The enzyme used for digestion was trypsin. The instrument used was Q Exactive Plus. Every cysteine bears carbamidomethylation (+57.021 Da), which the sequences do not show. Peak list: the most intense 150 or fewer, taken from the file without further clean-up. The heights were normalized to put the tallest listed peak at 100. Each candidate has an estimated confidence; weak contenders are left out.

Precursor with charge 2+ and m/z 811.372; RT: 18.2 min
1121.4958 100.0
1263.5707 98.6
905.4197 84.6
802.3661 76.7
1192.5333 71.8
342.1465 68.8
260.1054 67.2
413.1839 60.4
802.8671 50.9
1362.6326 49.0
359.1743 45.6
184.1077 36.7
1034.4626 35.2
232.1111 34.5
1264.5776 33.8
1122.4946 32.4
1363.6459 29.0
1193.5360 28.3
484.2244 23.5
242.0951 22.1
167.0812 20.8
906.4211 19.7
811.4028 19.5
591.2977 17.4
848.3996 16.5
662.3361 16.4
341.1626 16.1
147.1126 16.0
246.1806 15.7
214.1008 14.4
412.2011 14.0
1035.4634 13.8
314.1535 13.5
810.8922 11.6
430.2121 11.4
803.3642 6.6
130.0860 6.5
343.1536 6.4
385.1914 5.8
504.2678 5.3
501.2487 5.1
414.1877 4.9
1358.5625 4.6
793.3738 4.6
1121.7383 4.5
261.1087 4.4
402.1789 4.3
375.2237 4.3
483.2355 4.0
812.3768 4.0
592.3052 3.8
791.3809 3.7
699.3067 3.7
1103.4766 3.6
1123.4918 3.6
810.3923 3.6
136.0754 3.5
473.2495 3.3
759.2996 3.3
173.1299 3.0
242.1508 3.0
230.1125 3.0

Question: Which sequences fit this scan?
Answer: QMVAASEGGEASEEVK
Confidence: high

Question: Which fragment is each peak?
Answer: 130.09: y1-NH3; 147.11: y1; 230.11: internal-AAS; 232.11: a2; 242.10: b2-H2O; 242.15: internal-VAA; 246.18: y2; 260.11: b2; 261.11: b2 isotope; 341.16: b3-H2O; 342.15: b3-NH3; 343.15: b3-NH3 isotope; 359.17: b3; 375.22: y3; 412.20: b4-H2O; 413.18: b4-NH3; 414.19: b4-NH3 isotope; 430.21: b4; 483.24: b5-H2O; 484.22: b5-NH3; 501.25: b5; 504.27: y4; 591.30: y5; 592.31: y5 isotope; 662.34: y6; 699.31: b7-H2O; 791.38: y7; 802.37: parent-H2O 2+; 802.87: parent-H2O 2+ isotope; 803.36: parent-H2O 2+ 2nd isotope; 848.40: y8; 905.42: y9; 906.42: y9 isotope; 1034.46: y10; 1035.46: y10 isotope; 1103.48: y11-H2O; 1121.50: y11; 1122.49: y11 isotope; 1123.49: y11 2nd isotope; 1192.53: y12; 1193.54: y12 isotope; 1263.57: y13; 1264.58: y13 isotope; 1358.56: b14-H2O; 1362.63: y14; 1363.65: y14 isotope

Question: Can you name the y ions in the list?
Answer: y1, y2, y3, y4, y5, y6, y7, y8, y9, y10, y11, y12, y13 and y14.

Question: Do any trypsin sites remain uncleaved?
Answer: Zero.